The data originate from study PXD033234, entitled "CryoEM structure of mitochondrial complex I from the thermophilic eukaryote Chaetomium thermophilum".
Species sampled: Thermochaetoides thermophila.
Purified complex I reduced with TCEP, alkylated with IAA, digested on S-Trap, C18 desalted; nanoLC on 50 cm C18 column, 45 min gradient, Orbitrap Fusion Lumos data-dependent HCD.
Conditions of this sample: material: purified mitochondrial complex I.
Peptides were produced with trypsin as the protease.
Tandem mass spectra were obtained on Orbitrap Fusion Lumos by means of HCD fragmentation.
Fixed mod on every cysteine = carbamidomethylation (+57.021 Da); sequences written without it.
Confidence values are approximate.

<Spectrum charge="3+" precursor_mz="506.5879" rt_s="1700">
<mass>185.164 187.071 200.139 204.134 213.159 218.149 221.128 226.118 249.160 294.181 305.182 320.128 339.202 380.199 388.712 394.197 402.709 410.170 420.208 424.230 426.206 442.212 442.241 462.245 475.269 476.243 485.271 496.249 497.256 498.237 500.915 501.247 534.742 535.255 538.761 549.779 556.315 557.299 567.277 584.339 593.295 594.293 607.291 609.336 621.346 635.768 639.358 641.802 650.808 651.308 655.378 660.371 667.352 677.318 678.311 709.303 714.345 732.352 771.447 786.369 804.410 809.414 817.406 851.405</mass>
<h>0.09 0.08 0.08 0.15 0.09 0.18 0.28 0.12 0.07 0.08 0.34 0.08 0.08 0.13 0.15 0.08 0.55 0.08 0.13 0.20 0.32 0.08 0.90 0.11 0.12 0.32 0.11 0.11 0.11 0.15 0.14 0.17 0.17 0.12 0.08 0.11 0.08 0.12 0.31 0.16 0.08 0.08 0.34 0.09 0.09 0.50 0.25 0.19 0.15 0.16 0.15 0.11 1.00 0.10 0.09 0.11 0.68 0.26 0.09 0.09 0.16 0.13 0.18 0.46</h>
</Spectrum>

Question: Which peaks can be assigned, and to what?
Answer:
- 218.149: y2+
- 305.182: y3+
- 420.208: y4+
- 567.277: y5+
- 714.345: y6+
- 851.405: y7+
- 426.206: y7++
- 538.761: y9++
- 442.241: b4+
- 667.352: b6+
- 804.410: b7+
- 402.709: b7++
- 476.243: b8++
- 549.779: b9++
- 607.291: b10++
- 650.808: b11++
- 200.139: y2-H2O+
- 424.230: b4-H2O+
- 394.197: b7-NH3++
- 641.802: b11-H2O++
- 677.318: b12-H2O++
- 639.358: a6+
- 500.915: p-NH3+++
- 226.118: internal PQ
- 410.170: internal FFD
- 501.247: p-NH3+++ iso1
- 651.308: b11++ iso1

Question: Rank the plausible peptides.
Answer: RTPSPQHFFDSAK (prob. 0.99)

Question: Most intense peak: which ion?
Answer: What appears at m/z 667.352 is b6+, namely the first 6 residues (RTPSPQ), charge 1+.